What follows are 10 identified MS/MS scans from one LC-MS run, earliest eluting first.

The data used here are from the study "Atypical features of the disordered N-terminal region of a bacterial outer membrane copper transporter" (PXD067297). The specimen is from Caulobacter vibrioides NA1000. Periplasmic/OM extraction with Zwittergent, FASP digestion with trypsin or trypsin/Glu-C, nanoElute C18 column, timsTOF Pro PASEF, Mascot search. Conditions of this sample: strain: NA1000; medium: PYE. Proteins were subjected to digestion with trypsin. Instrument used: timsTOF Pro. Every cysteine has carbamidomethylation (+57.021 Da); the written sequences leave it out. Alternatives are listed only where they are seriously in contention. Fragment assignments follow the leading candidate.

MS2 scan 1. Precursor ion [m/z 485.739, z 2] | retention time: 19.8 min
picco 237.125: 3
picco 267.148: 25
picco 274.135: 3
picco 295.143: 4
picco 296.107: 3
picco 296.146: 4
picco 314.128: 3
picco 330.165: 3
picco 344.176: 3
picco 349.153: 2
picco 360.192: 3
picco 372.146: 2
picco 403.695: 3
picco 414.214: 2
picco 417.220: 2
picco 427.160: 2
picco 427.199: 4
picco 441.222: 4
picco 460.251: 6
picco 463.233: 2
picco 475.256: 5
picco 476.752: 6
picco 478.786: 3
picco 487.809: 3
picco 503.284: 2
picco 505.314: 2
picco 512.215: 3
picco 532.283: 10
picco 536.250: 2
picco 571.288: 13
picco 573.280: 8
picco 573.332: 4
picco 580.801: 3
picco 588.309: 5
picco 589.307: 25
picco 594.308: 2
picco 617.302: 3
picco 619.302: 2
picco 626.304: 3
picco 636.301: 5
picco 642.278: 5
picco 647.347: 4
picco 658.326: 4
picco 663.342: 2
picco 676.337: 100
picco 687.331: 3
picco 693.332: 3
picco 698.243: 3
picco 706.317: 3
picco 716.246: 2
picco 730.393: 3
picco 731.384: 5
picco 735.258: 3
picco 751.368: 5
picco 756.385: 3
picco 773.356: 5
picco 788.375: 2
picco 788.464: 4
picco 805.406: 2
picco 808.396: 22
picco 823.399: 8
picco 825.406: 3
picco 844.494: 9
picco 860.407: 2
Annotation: 475.26 y5 | 532.28 y6 | 589.31 y7 | 676.34 y8 | 823.40 y9 | 295.14 b2 | 571.29 y7-H2O | 658.33 y8-H2O | 330.17 y8-NH3++ | 805.41 y9-H2O | 403.70 y9-NH3++ | 267.15 a2 | 349.15 FSGG internal
Best hit: FFSGGGGSVR 99%
Calculated monoisotopic mass: 969.4668 Da

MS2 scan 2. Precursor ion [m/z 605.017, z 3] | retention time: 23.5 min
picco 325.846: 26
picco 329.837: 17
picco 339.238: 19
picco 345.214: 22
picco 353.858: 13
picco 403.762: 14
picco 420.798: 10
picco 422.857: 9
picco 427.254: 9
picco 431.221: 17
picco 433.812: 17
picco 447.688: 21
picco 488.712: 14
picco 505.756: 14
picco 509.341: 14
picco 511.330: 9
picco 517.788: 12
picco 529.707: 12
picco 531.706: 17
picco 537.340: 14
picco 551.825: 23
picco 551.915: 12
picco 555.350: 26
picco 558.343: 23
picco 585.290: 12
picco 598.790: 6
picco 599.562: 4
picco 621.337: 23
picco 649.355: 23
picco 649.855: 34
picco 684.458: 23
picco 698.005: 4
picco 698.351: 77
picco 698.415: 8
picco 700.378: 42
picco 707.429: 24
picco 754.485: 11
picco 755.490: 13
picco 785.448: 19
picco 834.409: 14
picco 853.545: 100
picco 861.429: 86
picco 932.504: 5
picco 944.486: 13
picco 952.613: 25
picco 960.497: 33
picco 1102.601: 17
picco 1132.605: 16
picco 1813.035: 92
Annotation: 345.21 y3 | 555.35 y5 | 754.49 y7 | 853.55 y8 | 952.61 y9 | 558.34 y10++ | 698.35 b7 | 861.43 b8 | 431.22 b8++ | 960.50 b9 | 785.45 b15++ | 537.34 y5-H2O | 621.34 b12-NH3++ | 1813.04 prec | 339.24 KPI internal
Best hit: IRDAGANYVVAKPITPK 90%
Calculated monoisotopic mass: 1812.0258 Da

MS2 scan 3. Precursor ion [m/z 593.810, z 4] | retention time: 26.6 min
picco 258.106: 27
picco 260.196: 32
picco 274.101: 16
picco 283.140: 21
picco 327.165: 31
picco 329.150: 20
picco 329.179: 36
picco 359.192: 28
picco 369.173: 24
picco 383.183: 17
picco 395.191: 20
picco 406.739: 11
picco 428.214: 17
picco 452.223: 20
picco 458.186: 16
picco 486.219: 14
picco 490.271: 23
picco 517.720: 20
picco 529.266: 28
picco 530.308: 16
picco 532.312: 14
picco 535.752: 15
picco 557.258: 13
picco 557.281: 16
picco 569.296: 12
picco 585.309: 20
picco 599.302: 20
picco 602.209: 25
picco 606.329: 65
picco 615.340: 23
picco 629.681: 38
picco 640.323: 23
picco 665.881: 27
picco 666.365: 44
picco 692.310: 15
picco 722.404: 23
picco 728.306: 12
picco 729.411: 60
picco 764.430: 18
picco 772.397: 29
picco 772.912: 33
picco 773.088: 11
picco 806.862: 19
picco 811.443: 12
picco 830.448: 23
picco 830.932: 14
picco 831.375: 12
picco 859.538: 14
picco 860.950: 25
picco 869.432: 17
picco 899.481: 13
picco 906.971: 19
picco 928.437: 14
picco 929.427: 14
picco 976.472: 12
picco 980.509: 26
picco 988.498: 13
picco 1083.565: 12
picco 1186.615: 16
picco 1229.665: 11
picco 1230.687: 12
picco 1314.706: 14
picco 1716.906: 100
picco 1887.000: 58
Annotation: 260.20 y2 | 729.41 y7 | 1229.67 y11 | 615.34 y11++ | 722.40 y13++ | 830.45 y15++ | 1716.91 y16 | 1887.00 y18 | 629.68 y18+++ | 486.22 b5 | 557.26 b6 | 929.43 b10 | 606.33 y11-H2O++ | 764.43 y14-NH3++ | 899.48 y17-H2O++ | 1186.62 prec++ | 274.10 GDT internal
Best hit: EVADAAVGDTITDEKKPTAEALK 90%
Calculated monoisotopic mass: 2371.2118 Da

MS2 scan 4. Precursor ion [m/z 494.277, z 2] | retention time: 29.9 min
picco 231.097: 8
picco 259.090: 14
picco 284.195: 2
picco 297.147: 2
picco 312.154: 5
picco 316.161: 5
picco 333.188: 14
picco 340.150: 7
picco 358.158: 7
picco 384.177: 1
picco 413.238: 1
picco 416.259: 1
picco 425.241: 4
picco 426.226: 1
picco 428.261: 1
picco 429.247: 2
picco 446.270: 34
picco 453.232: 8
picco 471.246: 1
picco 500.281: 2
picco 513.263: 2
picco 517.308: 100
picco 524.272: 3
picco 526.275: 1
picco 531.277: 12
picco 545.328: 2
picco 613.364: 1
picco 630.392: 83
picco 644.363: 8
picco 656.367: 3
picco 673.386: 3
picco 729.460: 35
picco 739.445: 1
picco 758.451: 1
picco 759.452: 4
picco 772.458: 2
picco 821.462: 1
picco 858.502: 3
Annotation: 333.19 y3 | 446.27 y4 | 517.31 y5 | 630.39 y6 | 729.46 y7 | 858.50 y8 | 259.09 b2 | 358.16 b3 | 471.25 b4 | 316.16 y3-NH3 | 428.26 y4-H2O | 429.25 y4-NH3 | 500.28 y5-NH3 | 613.36 y6-NH3 | 340.15 b3-H2O | 453.23 b4-H2O | 524.27 b5-H2O | 231.10 a2 | 284.20 VLA internal | 413.24 EVLA internal
Best hit: EEVLALTGR 99%
Calculated monoisotopic mass: 986.5397 Da

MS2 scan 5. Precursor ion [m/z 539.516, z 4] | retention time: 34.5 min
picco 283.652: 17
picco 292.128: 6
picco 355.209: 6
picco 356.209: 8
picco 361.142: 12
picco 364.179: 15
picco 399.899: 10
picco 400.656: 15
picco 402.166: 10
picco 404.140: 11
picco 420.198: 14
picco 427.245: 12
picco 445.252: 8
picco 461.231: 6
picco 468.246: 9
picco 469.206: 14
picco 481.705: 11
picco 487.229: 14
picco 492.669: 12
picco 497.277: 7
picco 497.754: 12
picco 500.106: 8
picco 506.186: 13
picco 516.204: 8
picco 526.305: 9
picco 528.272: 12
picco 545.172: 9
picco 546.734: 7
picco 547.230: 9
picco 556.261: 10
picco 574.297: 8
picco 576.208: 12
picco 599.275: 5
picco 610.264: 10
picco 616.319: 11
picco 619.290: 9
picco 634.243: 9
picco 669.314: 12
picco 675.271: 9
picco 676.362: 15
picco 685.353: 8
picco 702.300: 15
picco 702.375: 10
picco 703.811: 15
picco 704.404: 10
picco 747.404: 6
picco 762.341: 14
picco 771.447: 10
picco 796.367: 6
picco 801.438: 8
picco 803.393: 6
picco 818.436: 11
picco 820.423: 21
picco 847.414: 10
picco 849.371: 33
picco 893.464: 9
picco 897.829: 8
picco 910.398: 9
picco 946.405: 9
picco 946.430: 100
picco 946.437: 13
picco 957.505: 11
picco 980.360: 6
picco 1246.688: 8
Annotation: 355.21 y3 | 599.28 y5 | 762.34 y6 | 849.37 y7 | 946.43 y8 | 619.29 y11++ | 546.73 y9-NH3++ | 610.26 y11-H2O++ | 957.51 b9-H2O | 292.13 GAY internal
Best hit: DLSKVEFVGAYPSYDEAHK 90%
Calculated monoisotopic mass: 2154.0269 Da

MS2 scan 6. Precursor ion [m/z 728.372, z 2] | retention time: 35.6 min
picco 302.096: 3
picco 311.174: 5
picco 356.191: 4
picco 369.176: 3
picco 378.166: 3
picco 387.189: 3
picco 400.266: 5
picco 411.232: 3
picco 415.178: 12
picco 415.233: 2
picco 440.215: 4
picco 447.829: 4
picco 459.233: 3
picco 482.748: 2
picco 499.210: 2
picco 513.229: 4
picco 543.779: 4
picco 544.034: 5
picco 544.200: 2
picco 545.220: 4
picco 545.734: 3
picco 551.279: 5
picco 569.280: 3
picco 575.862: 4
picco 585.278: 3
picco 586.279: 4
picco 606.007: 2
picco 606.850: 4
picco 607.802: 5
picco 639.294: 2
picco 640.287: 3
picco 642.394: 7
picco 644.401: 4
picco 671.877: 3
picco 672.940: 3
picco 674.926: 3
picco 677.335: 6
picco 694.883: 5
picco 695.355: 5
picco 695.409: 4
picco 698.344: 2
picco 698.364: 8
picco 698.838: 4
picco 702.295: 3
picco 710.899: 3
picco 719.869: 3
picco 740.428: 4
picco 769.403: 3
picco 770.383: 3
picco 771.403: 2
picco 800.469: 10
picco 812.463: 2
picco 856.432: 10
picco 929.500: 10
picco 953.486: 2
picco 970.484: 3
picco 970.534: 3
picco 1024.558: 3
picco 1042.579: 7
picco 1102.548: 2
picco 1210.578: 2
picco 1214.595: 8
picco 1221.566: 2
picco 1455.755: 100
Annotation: 585.28 y5 | 698.36 y6 | 769.40 y7 | 856.43 y8 | 1214.60 y11 | 607.80 y11++ | 356.19 b4 | 719.87 prec-NH3++ | 1455.76 prec
Best hit: AAVNMLSALSHEGR 90%
Calculated monoisotopic mass: 1454.7300 Da

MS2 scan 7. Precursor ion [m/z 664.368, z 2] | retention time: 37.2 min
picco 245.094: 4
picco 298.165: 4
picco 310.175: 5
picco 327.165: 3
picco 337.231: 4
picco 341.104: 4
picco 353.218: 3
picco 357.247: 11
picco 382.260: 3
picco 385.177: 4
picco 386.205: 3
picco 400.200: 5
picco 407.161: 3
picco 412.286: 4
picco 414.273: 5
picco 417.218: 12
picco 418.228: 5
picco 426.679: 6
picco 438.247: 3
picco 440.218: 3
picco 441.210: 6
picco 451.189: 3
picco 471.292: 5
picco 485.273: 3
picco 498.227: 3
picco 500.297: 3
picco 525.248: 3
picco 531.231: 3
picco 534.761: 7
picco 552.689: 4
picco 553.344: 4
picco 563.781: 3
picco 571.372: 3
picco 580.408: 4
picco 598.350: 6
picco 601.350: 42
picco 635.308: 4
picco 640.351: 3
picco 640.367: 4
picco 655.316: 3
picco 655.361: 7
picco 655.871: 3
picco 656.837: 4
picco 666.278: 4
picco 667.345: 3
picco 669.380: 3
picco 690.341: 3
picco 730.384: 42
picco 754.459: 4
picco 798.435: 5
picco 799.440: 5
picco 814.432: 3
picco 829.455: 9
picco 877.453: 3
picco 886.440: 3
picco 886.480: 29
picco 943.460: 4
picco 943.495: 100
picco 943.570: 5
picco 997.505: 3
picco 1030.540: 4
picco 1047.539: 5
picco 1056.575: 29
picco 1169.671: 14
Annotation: 417.22 y5 | 601.35 y7 | 730.38 y8 | 829.46 y9 | 886.48 y10 | 943.50 y11 | 1056.58 y12 | 1169.67 y13 | 598.35 b7 | 798.44 b9 | 400.20 y5-NH3 | 655.36 prec-H2O++
Best hit: ASIIGGVEAIGAGGR 99%
Calculated monoisotopic mass: 1326.7256 Da

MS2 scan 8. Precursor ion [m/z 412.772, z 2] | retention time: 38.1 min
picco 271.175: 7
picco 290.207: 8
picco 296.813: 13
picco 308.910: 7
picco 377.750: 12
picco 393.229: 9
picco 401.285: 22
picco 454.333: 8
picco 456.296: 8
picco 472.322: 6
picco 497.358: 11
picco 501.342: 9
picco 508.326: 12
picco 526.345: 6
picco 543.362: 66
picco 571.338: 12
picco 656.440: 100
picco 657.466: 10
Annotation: 401.29 y3 | 472.32 y4 | 543.36 y5 | 656.44 y6 | 271.18 y2-NH3 | 526.35 y5-NH3
Best hit: APLAALLR 99%
Calculated monoisotopic mass: 823.5280 Da

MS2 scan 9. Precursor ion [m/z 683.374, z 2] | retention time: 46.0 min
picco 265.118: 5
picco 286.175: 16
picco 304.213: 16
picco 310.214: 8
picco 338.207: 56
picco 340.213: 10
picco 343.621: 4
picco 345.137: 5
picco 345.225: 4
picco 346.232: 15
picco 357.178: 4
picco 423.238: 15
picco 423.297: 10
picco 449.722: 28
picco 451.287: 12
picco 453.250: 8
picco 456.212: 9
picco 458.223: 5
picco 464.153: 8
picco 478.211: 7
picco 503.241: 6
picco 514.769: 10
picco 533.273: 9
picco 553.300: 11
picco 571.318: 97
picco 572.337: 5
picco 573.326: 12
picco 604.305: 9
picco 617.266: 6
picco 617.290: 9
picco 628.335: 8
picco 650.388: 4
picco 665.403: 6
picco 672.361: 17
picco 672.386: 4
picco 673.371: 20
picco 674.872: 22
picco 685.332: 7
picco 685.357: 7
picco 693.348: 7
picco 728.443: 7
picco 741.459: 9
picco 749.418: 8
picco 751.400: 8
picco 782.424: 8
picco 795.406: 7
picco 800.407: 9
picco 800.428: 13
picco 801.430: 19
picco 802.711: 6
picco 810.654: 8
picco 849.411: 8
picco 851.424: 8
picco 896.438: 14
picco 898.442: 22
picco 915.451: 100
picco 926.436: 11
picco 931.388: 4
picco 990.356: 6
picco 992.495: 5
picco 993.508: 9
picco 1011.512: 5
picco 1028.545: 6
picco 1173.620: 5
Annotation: 345.23 y3 | 571.32 y5 | 672.36 y6 | 800.43 y7 | 915.45 y8 | 458.22 y8++ | 1028.55 y9 | 514.77 y9++ | 338.21 b3 | 451.29 b4 | 553.30 y5-H2O | 782.42 y7-H2O | 898.44 y8-NH3 | 449.72 y8-NH3++ | 1011.51 y9-NH3 | 1173.62 b11-H2O | 310.21 a3 | 423.30 a4 | 674.87 prec-NH3++ | 345.14 DQT internal | 357.18 IDQ internal
Best hit: [-17.0265]-QILIDQTPEGLR 99%
Calculated monoisotopic mass: 1364.7300 Da

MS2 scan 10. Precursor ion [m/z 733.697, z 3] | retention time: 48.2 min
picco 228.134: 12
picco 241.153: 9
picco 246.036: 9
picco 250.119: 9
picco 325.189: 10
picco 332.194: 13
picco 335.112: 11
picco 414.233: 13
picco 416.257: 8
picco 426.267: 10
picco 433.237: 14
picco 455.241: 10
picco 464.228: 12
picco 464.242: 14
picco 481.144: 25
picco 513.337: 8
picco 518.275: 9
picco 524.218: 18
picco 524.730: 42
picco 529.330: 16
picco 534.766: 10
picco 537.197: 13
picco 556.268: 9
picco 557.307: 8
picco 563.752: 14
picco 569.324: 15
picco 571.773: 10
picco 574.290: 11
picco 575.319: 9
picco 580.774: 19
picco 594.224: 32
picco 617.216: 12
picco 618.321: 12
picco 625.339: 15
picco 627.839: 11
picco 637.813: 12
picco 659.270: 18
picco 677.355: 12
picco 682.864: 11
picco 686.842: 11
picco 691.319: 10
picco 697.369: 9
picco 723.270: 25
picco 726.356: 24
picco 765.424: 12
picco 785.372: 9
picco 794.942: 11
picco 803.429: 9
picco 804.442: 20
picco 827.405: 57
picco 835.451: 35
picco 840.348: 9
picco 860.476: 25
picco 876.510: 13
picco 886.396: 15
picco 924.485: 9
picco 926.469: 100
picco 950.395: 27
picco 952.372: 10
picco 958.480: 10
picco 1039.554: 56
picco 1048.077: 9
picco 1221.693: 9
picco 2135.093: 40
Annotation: 726.36 y6 | 827.41 y7 | 926.47 y8 | 1039.55 y9 | 625.34 y11++ | 803.43 y14++ | 481.14 b4 | 594.22 b5 | 723.27 b6 | 950.40 b8 | 924.49 y16-H2O++ | 659.27 b6-CH4SO | 886.40 b8-CH4SO | 325.19 INP internal
Best hit: DM[+15.9949]AM[+15.9949]LEINPLIVTADDHLR 90%
Calculated monoisotopic mass: 2198.0711 Da